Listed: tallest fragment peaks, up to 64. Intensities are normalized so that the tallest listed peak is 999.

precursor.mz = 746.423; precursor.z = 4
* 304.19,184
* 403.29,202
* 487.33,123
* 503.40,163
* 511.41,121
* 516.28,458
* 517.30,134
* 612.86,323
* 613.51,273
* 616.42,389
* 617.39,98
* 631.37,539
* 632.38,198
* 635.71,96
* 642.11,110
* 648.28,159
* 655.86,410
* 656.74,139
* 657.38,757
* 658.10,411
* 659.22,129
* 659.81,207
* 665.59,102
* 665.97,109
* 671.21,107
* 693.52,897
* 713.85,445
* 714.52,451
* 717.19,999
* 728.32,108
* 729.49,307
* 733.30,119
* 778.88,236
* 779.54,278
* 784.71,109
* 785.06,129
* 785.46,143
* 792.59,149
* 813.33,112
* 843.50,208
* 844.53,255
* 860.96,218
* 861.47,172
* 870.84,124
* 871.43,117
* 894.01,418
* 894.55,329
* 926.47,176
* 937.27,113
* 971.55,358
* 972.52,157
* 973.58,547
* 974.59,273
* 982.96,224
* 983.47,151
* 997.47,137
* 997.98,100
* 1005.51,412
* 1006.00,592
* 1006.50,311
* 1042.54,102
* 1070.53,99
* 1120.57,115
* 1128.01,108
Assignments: 304.19 [y2], 403.29 [y3], 516.28 [y4], 631.37 [y5], 843.50 [y7], 971.55 [y8], 1042.54 [y9], 778.88 [y14^2], 871.43 [y16^2], 1006.00 [y19^2], 503.40 [b2], 616.42 [b3], 729.49 [b4], 844.53 [b5], 973.58 [b6], 517.30 [y4 iso1], 617.39 [b3 iso1], 632.38 [y5 iso1], 972.52 [y8 iso1], 974.59 [b6 iso1]
Peptide matches:
1. (+304.21)-VVILDEPTAALGVEQTAQVLDLVER, probability 99%
Modifications: a TMTpro tag on the N-terminus; Calculated mass: 2981.6610 Da; Intensity explained: 34%; Cleavages seen: 14 of 24; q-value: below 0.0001; Protein match: Various polyols ABC transporter, ATP-binding component (KY5_6184, A0A291QHY3); Protein positions: 167-191; Protein's organism: Streptomyces formicae; Residues whose order the peaks leave open: V1-V2, P7-A9, A10-L11, G12-T16, V19-L20, E24-R25

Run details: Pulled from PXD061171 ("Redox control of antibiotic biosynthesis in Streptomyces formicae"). The sample was obtained from Streptomyces formicae. Experimental condition: material: whole-cell biomass; medium: SFM agar; time: 5 days growth. Peptides were generated by digestion with trypsin. For these measurements the instrument was Orbitrap Eclipse and fragmentation was done by CID. Low-resolution MS/MS; allow 0.5 m/z on fragment masses.